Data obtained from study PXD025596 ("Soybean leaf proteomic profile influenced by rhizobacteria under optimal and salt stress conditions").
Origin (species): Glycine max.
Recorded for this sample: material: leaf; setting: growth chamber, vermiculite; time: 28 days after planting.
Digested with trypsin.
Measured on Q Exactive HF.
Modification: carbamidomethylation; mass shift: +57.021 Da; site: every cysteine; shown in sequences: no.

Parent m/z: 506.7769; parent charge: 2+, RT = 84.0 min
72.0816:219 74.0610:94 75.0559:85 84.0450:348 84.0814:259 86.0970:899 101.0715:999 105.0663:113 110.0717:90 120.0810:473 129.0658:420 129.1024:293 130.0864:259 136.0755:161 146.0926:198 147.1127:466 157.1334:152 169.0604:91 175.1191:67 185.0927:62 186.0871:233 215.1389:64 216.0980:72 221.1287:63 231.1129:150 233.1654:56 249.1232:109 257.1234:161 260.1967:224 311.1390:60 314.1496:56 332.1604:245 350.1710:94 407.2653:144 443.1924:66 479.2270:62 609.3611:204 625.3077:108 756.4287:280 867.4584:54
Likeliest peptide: AGQFTTFIK
Estimated confidence: very strong
Bond coverage: 6 of 8
Precursor neutral mass: 1011.539 Da
What each peak is: imm. T at 74.0610, imm. Q-NH3 at 84.0450, imm. K-NH3 at 84.0814, imm. L/I at 86.0970, a2 at 101.0715, imm. F at 120.0810, b2 at 129.0658, y1-H2O at 129.1024, y1-NH3 at 130.0864, y1 at 147.1127, GQ internal at 186.0871, FT-CO internal at 221.1287, FT-H2O internal at 231.1129, FT internal at 249.1232, b3 at 257.1234, y2 at 260.1967, FTT-H2O internal at 332.1604, FTT internal at 350.1710, y3 at 407.2653, y5 at 609.3611, y6 at 756.4287, y7-NH3 at 867.4584